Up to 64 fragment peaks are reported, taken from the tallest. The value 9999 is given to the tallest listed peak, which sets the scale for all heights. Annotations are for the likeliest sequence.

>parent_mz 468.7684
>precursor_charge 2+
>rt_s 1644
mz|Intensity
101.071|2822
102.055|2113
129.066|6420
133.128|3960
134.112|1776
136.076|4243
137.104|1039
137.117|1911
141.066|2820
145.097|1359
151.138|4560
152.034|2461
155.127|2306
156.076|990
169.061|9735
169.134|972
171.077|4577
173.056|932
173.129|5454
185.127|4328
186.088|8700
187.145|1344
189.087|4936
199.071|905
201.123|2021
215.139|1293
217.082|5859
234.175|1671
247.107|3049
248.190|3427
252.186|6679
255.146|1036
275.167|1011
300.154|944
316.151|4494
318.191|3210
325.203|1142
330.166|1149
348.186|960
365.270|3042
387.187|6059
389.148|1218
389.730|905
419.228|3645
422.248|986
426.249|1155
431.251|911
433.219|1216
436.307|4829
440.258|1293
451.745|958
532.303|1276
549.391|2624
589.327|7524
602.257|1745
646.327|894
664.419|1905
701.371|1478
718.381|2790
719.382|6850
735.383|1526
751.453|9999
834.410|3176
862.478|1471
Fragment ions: {"y1 +K[+4.0251]": 151.138, "y2 +T": 252.186, "y3 +I": 365.270, "y4 +A": 436.307, "y5 +I": 549.391, "y6 +D": 664.419, "y7 +S": 751.453, "y8++ +Q": 440.258, "b2 +GQ": 186.088, "y1-H2O": 133.128, "y1-NH3": 134.112, "y2-H2O": 234.175, "y8-NH3": 862.478, "y8-H2O++": 431.251, "b2-NH3": 169.061, "int DIA": 300.154, "int SDI": 316.151, "int SDIA": 387.187, "imm Q": 101.071}
Proposed peptides: {"GQSDIAITK[+4.0251]": "99%"}
Modified residues: a SILAC label on K9 | Elemental formula: C39H65[2H]4N11O15 | Calculated monoisotopic mass: 935.5226 Da | Mass error: -0.3 ppm | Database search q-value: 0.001 | Source protein: DNA replication licensing factor MCM4 (MCM4, P33991) | Protein's organism: Homo sapiens | Residues whose order the peaks leave open: none

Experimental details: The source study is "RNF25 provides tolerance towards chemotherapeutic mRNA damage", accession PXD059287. Sample organism: Homo sapiens. Sample conditions: strain: HAP1; material: cells; dose: 5 µM; time: 4 hours; extract: diGly (ubiquitin remnant) peptide enrichment. Proteins were cut into peptides with trypsin. Instrument = Q Exactive Plus; fragmentation = HCD.